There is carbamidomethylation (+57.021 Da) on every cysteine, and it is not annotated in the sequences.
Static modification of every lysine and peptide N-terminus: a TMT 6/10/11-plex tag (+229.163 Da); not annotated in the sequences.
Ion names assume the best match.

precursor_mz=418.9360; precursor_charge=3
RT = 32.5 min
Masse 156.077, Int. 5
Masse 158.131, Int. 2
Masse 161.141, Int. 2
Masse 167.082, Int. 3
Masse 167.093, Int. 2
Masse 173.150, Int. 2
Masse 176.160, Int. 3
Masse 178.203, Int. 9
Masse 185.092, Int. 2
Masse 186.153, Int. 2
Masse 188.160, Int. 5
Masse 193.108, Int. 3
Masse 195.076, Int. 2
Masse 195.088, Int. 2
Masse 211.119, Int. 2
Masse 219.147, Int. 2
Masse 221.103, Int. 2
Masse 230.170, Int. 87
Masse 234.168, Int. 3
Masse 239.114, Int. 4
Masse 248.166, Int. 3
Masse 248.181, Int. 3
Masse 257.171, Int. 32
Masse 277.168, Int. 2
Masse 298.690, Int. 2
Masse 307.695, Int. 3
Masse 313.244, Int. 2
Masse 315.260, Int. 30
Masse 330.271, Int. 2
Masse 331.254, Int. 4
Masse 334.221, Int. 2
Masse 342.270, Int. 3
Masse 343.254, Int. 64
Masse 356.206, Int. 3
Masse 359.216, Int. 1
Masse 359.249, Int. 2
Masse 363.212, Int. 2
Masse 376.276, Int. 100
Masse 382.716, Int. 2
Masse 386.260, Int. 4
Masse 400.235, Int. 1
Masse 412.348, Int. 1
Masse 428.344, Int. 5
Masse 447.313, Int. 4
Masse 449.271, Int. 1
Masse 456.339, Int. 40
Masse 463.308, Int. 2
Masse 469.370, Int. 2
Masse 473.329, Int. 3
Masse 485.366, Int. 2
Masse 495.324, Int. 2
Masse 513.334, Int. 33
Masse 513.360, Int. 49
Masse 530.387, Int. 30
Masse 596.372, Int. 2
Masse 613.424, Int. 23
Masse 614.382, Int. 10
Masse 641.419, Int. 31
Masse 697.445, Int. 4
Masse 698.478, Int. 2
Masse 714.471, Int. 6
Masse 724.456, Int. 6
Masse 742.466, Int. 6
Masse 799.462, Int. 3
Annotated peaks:
y1 +K: 376.28
y2 +H: 513.33
y2^2: 257.17
y3 +T: 614.38
y3^2: 307.70
y5 +GQ: 799.46
y5^2: 400.24
b1 +I: 343.25
b2 +L: 456.34
b3 +G: 513.36
b4 +Q: 641.42
b5 +T: 742.47
y1-NH3: 359.25
y2-H2O: 495.32
y3-H2O: 596.37
y3-H2O^2: 298.69
y4-NH3^2: 363.21
b5-H2O: 724.46
a1: 315.26
a2: 428.34
a3: 485.37
a4: 613.42
a5: 714.47
internal-TH-CO: 211.12
internal-TH-H2O: 221.10
internal-TH: 239.11
cleaved tag: 230.17
Putative IDs: {"ILGQTHK": "99%"}
Chemical formula: C51[13C]8H101N13[15N]2O14
Calculated mass: 1253.7862 Da
Intensity explained: 81%
Taxon: Mus musculus
Precursor neutral mass: 1253.786 Da
Residues the ladder does not order: none

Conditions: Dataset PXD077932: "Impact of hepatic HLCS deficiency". The origin of the sample is Mus musculus. Sample conditions: run type: fraction series; material: liver; genotype: Hlcs floxed; time: 24 h fasted; tmt mix: eGFP-injected control and iCre-injected Hlcs liver knockout; fraction: 11. Proteolysis: trypsin. Instrument and fragmentation method: Orbitrap Fusion Lumos, HCD.